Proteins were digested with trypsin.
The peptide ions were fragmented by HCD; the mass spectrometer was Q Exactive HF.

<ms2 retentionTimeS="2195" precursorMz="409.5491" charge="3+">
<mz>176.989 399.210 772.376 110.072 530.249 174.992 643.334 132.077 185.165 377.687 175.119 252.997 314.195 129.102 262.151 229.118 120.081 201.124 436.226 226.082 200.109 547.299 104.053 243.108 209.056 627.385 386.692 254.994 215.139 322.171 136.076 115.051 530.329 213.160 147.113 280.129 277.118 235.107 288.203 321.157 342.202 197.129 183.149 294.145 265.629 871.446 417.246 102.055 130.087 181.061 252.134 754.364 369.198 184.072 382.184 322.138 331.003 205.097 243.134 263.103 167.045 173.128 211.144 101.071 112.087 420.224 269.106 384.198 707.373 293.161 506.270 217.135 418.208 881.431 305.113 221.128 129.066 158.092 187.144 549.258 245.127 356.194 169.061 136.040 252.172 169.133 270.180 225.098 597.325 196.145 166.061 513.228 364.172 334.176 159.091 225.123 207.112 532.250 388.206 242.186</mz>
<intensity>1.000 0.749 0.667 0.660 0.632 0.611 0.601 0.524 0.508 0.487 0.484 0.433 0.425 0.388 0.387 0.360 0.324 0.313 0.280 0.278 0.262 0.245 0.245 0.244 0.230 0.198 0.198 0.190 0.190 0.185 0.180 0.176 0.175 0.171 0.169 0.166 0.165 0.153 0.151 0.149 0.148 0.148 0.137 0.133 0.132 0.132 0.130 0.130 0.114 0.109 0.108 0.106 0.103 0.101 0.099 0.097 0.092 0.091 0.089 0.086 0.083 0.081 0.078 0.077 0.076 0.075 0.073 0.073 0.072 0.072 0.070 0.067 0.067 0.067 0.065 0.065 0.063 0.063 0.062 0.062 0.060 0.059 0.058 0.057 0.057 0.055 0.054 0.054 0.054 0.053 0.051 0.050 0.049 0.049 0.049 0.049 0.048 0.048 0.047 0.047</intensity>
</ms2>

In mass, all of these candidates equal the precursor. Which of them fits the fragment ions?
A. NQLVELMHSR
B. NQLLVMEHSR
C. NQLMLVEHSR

A, i.e. NQLVELMHSR.

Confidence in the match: 0.99
Interpreted peaks: 175.119 (y1), 262.151 (y2), 399.210 (y3), 200.109 (y3++), 530.249 (y4), 265.629 (y4++), 643.334 (y5), 322.171 (y5++), 772.376 (y6), 386.692 (y6++), 871.446 (y7), 436.226 (y7++), 243.108 (b2), 356.194 (b3), 158.092 (y1-NH3), 245.127 (y2-NH3), 382.184 (y3-NH3), 513.228 (y4-NH3), 754.364 (y6-H2O), 377.687 (y6-H2O++), 225.098 (b2-H2O), 226.082 (b2-NH3), 342.202 (int(LVE)), 101.071 (imm(Q)), 102.055 (imm(E)), 104.053 (imm(M)), 110.072 (imm(H)), 112.087 (imm(R-NH3))